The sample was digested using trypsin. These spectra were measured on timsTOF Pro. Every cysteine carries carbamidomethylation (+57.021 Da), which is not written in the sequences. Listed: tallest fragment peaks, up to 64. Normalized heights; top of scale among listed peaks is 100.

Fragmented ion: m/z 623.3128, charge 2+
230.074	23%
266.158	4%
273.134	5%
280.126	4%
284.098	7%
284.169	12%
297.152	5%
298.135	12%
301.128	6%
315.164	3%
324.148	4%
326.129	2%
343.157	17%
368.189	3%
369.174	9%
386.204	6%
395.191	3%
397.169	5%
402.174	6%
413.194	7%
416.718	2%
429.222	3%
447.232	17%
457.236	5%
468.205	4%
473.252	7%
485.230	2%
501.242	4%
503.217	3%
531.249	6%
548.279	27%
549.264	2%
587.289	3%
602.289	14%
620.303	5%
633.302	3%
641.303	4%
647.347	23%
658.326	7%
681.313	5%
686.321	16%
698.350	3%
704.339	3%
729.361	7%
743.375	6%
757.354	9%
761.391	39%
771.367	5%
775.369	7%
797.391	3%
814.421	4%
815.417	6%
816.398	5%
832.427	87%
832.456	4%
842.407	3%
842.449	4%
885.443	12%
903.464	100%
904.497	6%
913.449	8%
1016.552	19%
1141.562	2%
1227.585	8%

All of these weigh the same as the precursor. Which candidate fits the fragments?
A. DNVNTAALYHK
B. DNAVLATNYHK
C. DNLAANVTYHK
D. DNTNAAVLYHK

Result: C, DNLAANVTYHK. Totals of matched b and y ions: 5 for A, 5 for B, 13 for C and 5 for D.

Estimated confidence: 99%
Interpreted peaks: 284.169 (y2), 447.232 (y3), 548.279 (y4), 647.347 (y5), 761.391 (y6), 832.427 (y7), 416.718 (y7 2+), 903.464 (y8), 1016.552 (y9), 230.074 (b2), 343.157 (b3), 485.230 (b5), 698.350 (b7), 266.158 (y2-H2O), 429.222 (y3-H2O), 531.249 (y4-NH3), 743.375 (y6-H2O), 814.421 (y7-H2O), 885.443 (y8-H2O), 326.129 (b3-NH3), 397.169 (b4-NH3), 468.205 (b5-NH3), 681.313 (b7-NH3), 315.164 (a3), 457.236 (a5), 273.134 (internal-YH-CO), 301.128 (internal-YH), 386.204 (internal-ANVT), 402.174 (internal-TYH), 501.242 (internal-VTYH)